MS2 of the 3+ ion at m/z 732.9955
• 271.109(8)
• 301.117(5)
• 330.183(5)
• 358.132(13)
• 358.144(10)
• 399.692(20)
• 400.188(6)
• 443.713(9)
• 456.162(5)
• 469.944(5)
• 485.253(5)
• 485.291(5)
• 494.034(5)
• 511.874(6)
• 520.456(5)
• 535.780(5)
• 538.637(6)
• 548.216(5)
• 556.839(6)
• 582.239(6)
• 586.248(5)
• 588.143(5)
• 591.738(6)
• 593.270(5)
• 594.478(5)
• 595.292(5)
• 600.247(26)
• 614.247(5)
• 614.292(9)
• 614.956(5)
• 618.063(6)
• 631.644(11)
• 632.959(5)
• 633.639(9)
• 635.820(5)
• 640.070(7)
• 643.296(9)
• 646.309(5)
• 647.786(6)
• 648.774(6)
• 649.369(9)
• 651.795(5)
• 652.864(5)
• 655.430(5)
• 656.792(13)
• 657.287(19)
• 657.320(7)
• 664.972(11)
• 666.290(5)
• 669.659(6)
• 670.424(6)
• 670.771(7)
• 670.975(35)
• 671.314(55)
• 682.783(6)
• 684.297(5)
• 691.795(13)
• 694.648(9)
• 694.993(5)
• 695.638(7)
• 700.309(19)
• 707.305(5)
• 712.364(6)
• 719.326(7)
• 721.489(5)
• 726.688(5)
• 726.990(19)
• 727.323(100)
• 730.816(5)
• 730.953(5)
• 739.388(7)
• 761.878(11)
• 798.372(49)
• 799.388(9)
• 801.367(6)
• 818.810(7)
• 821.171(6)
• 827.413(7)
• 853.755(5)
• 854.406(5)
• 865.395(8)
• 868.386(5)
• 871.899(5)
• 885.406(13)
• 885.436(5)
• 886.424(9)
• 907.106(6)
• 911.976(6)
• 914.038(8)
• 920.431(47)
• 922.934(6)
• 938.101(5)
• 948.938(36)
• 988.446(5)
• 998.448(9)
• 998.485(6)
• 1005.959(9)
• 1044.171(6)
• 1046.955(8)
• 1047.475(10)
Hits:
#1 DANGPFSAC[Carbamidomethyl]HAALSPSEYFR, very high
Modifications: carbamidomethylation on C9; Calculated mass: 2195.9695 Da; Backbone bonds with an ion: 10 of 19; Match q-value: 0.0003; Protein match: Fc gamma binding protein (FCGBP, A0AAA9SGY6); Protein positions: 2652-2671; Observed mass: 2195.965 Da; Residues the ladder does not order: D1-A2, F6-A8, C9-A12, P15-S16, Y18-R20
Fragment ions: 727.323 (p-NH3³⁺); 671.314 (y18³⁺ iso1); 798.372 (y6); 920.431 (y16²⁺); 948.938 (y17²⁺); 670.975 (y18³⁺); 600.247 (b12²⁺); 399.692 (y6²⁺); 700.309 (b14²⁺); 726.990 (p-H2O³⁺); 885.406 (y7); 691.795 (b14-NH3²⁺); 656.792 (b13²⁺); 358.132 (b4); 1005.959 (y18²⁺); 614.292 (y4); 719.326 (y12²⁺); 591.738 (b12-NH3²⁺); 647.786 (b13-H2O²⁺); 998.485 (y8); 301.117 (b3); 485.253 (y3); 871.899 (y15²⁺); 632.959 (y17³⁺); 684.297 (y5-NH3); 456.162 (SAC[Carbamidomethyl]H internal); 868.386 (y7-NH3)

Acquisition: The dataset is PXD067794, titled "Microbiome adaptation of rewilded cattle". The analysed material came from Bos taurus. The sample: material: feces; setting: rewilded free-ranging herd, forest and coastal foraging; extract: microbial cell protein, in-gel tryptic digest. The proteins had been digested by trypsin. Spectra were acquired on timsTOF Pro.